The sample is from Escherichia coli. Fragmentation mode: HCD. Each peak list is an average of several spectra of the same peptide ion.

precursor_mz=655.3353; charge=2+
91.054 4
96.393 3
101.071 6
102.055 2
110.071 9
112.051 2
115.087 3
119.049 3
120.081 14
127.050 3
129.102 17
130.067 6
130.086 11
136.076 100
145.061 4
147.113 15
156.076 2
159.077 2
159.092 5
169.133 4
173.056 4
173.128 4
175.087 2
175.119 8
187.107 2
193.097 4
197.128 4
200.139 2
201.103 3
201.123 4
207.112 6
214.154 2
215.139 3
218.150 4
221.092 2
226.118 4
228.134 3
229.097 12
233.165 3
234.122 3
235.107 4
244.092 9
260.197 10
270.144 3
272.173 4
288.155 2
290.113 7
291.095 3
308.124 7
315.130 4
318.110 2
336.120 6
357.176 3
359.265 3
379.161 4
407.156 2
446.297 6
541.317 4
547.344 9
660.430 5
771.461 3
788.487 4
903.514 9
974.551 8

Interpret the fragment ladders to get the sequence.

The precursor's neutral mass is 1308.656 Da, given m/z 655.3353 and charge 2+.

y ladder from the C-terminus, baseline water + proton = 19.018:
y1 147.113: +128.095 = K
y2 260.197: +113.084 = L/I
y3 359.265: +99.068 = V
y4 446.297: +87.032 = S
y5 547.344: +101.047 = T
y6 660.430: +113.086 = L/I
y7 788.487: +128.057 = Q
y8 903.514: +115.027 = D
y9 974.551: +71.037 = A
MH+ - last y ion: 335.11 = a gap that this step does not resolve

b series, N-terminal residue first, counted from a proton (1.007):
b2 173.056: +172.049 = tentatively D + G, order unknown
b3 336.120: +163.064 = Y
b4 407.156: +71.036 = A

Partial sequence: [172.049 Da]YADQLTSVLK. Each L may be isoleucine.

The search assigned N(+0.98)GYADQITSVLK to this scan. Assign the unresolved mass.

- N(+0.98)G: calculated 172.048, observed 172.049
Peptide mass: 1308.656 Da (calculated).

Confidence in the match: 0.99
Identified fragments: 147.113 -> y1; 260.197 -> y2; 359.265 -> y3; 446.297 -> y4; 547.344 -> y5; 660.430 -> y6; 788.487 -> y7; 903.514 -> y8; 974.551 -> y9; 173.056 -> b2; 336.120 -> b3; 407.156 -> b4; 129.102 -> y1-H2O; 130.086 -> y1-NH3; 771.461 -> y7-NH3; 318.110 -> b3-H2O; 145.061 -> a2; 308.124 -> a3; 379.161 -> a4; 187.107 -> int. SV; 193.097 -> int. GY-CO; 197.128 -> int. IT-H2O; 207.112 -> int. YA-CO; 215.139 -> int. IT; 221.092 -> int. GY; 235.107 -> int. YA; 244.092 -> int. DQ; 270.144 -> int. TSV-H2O; 288.155 -> int. TSV; 315.130 -> int. ADQ; 357.176 -> int. DQI; 101.071 -> Q immonium; 136.076 -> Y immonium